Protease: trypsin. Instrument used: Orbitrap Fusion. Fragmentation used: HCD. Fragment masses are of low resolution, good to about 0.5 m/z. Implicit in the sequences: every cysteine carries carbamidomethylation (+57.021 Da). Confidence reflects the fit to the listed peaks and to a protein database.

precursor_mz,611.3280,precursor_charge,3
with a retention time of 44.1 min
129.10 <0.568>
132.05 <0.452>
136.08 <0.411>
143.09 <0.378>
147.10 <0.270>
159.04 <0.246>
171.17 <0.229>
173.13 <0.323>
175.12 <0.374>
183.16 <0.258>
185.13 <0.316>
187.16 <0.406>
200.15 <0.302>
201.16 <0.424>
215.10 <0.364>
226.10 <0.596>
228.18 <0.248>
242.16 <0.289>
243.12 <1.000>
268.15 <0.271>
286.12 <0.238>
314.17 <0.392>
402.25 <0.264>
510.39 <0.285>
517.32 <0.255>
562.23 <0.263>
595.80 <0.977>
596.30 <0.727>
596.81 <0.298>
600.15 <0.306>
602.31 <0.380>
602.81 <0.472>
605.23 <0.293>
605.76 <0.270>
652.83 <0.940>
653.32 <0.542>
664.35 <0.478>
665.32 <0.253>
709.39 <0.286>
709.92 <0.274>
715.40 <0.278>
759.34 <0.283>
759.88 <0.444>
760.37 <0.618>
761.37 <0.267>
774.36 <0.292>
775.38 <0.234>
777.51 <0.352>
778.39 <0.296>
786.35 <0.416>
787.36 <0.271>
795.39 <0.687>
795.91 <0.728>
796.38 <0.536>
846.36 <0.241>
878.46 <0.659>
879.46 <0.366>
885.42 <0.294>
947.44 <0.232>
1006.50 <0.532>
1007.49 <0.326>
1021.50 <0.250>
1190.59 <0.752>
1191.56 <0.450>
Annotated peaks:
mz,ion
175.12,y1+
402.25,y3+
517.32,y4+
664.35,y5+
777.51,y6+
878.46,y7+
1006.50,y8+
1190.59,y10+
595.80,y10++
652.83,y11++
709.39,y12++
759.88,y13++
795.91,y14++
243.12,b2+
314.17,b3+
215.10,a2+
286.12,a3+ or y2-NH3+
665.32,y5+ isotope
879.46,y7+ isotope
1007.49,y8+ isotope
1191.56,y10+ isotope
Shortlist:
#1 NQATINPSQTLFDVKR [0.99]
Formula: C79H130N24O26 | Monoisotopic mass: 1830.9588 Da | Mass error: +1.8 ppm | Cleavages seen: 12 of 15 | Neutral mass: 1830.962 Da | Order not shown by the fragments: N1-Q2, P7-S8, V14-K15